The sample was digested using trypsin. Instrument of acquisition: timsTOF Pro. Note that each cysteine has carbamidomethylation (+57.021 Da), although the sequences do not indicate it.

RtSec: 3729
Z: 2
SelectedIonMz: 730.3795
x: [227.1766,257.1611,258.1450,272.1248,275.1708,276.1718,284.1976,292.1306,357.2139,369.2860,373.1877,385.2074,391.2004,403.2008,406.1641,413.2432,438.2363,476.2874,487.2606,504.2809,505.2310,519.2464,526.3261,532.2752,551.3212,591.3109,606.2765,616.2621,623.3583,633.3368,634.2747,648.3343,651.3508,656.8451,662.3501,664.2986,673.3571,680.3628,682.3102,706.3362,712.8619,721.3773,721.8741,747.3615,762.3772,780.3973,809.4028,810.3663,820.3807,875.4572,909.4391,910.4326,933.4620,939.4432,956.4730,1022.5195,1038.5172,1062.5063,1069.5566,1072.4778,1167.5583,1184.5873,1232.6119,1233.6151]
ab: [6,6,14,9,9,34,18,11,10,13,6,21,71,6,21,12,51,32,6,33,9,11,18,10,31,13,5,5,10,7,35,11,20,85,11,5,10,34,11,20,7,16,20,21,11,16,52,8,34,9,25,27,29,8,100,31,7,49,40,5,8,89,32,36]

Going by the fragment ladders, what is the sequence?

The uncharged mass of the precursor at m/z 730.3795 (2+) is 1458.744 Da.

Starting from water plus a proton (19.018), the y series reads from the C-terminus:
y2 275.1708: +256.1530 = a gap, perhaps K + Q
y3 438.2363: +163.0655 = Y
y4 551.3212: +113.0849 = L/I
y5 680.3628: +129.0416 = E
y6 809.4028: +129.0400 = E
y7 956.4730: +147.0702 = F
y8 1069.5566: +113.0836 = L/I
y9 1184.5873: +115.0307 = D
From the final y ion to the full peptide (MH+): 275.16 = a gap, perhaps F + K

In the b series, reading runs from the N-terminus and begins at a proton (1.007):
b2 276.1718: +275.1645 = a gap, perhaps F + K
b3 391.2004: +115.0286 = D
b4 504.2809: +113.0805 = L/I
b5 651.3508: +147.0699 = F
b6 780.3973: +129.0465 = E
b7 909.4391: +129.0418 = E
b8 1022.5195: +113.0804 = L/I
Remaining mass between the last b ion and MH+ - H2O: 419.22 = an unread stretch

That gives <275.1645>DLFEELY<256.1530>; these steps do not settle the rest. Leu and Ile weigh the same, so both are written L.

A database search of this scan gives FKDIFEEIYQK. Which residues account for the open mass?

Gap 275.1645 -> FK (275.163)
Gap 256.1530 -> QK (256.154)
Total: 1458.739 Da calculated, 1458.744 Da from the precursor.

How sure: confident
Fragment annotation: 956.47 y(7) | 1184.59 y(9) | 656.85 y(10)^2+ | 391.20 b(3) | 809.40 y(6) | 438.24 y(3) | 1069.56 y(8) | 276.17 b(2) | 680.36 y(5) | 504.28 b(4) | 476.29 a(4) | 1022.52 b(8) | 551.32 y(4) | 909.44 b(7) | 406.16 internal-FEE | 651.35 b(5) | 721.87 precursor-NH3^2+ | 721.38 precursor-H2O^2+ | 780.40 b(6) | 258.15 y(2)-NH3 | 662.35 y(5)-H2O | 762.38 b(6)-H2O | 648.33 y(10)-NH3^2+ | 292.13 internal-YQ | 519.25 internal-IFEE | 623.36 a(5) | 357.21 internal-KDI | 505.23 internal-DIFE | 275.17 y(2) | 939.44 y(7)-NH3 | 633.34 b(5)-H2O | 487.26 b(4)-NH3 | 373.19 b(3)-H2O | 257.16 y(2)-H2O